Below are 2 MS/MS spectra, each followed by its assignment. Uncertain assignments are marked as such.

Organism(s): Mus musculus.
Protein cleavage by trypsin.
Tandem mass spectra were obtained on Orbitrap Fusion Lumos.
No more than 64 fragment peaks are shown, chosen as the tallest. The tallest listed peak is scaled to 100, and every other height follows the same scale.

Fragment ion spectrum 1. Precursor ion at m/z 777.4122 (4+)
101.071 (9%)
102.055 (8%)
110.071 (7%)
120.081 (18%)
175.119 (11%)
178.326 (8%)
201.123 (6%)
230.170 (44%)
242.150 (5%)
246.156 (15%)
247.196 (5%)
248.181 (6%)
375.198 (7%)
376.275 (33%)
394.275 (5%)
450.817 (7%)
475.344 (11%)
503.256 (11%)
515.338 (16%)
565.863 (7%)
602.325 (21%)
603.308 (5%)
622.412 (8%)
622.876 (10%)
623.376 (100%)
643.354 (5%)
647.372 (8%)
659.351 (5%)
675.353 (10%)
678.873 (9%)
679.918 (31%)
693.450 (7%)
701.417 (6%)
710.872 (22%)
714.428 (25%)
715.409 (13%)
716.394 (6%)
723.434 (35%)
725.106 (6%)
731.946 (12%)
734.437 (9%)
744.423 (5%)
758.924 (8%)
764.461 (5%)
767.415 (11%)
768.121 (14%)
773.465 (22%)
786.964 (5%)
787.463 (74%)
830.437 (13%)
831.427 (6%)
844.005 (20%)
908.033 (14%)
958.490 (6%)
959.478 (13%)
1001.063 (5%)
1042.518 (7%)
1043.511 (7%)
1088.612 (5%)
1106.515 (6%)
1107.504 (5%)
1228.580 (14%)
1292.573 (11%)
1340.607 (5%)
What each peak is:
* 175.12 = y1
* 246.16 = y2
* 375.20 = y3
* 503.26 = y4
* 602.33 = y5
* 715.41 = y6
* 830.44 = y7
* 959.48 = y8
* 1106.52 = y9
* 1292.57 = y11
* 394.28 = b2 2+
* 450.82 = b3 2+
* 515.34 = b4 2+
* 565.86 = b5 2+
* 623.38 = b6 2+
* 679.92 = b7 2+
* 723.43 = b8 2+
* 787.46 = b9 2+
* 844.01 = b10 2+
* 908.03 = b11 2+
* 1001.06 = b13 2+
* 1042.52 = y9-CH4SO
* 1228.58 = y11-CH4SO
* 714.43 = b8-H2O 2+
* 201.12 = internal IS
* 242.15 = internal QI
* 101.07 = imm Q
* 102.06 = imm E
* 230.17 = tag ion
Match: (+229.16)-K(+72.02)K(+229.16)LETDISQIQGEM(+15.99)EDIVQEAR
Confidence: likely

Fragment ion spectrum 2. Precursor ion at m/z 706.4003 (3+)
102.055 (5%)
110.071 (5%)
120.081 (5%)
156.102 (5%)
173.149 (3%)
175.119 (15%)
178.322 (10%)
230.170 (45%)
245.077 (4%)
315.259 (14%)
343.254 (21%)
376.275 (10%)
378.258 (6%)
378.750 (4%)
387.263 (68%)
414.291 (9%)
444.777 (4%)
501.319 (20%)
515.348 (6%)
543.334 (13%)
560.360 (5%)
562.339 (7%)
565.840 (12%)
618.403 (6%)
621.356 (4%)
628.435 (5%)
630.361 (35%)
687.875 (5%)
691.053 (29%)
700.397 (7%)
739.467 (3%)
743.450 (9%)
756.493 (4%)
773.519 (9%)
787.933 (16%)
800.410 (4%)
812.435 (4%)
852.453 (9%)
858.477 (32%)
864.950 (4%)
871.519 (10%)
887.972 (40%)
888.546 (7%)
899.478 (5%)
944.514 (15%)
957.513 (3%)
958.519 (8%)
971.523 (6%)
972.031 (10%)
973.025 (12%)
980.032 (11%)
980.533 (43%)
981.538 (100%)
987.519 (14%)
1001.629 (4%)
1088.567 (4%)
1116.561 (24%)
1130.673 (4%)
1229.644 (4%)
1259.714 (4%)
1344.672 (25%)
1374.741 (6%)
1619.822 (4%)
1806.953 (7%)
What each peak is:
* 175.12 = y1
* 773.52 = y4
* 387.26 = y4 2+
* 888.55 = y5
* 444.78 = y5 2+
* 1001.63 = y6
* 501.32 = y6 2+
* 1130.67 = y7
* 565.84 = y7 2+
* 1259.71 = y8
* 630.36 = y8 2+
* 1374.74 = y9
* 687.88 = y9 2+
* 787.93 = y10 2+
* 852.45 = y11 2+
* 887.97 = y12 2+
* 343.25 = b1
* 414.29 = b2
* 543.33 = b3
* 743.45 = b4
* 858.48 = b5
* 987.52 = b6
* 1116.56 = b7
* 1229.64 = b8
* 1344.67 = b9
* 972.03 = b12 2+
* 628.44 = y3-NH3
* 756.49 = y4-NH3
* 378.75 = y4-NH3 2+
* 871.52 = y5-NH3
* 621.36 = y8-H2O 2+
* 315.26 = a1
* 1088.57 = a7
* 700.40 = precursor-H2O 3+
* 245.08 = internal DE
* 102.06 = imm E
* 230.17 = tag ion
Match: (+229.16)-IAEK(+72.02)DEEIDQLK(+229.16)R
Confidence: likely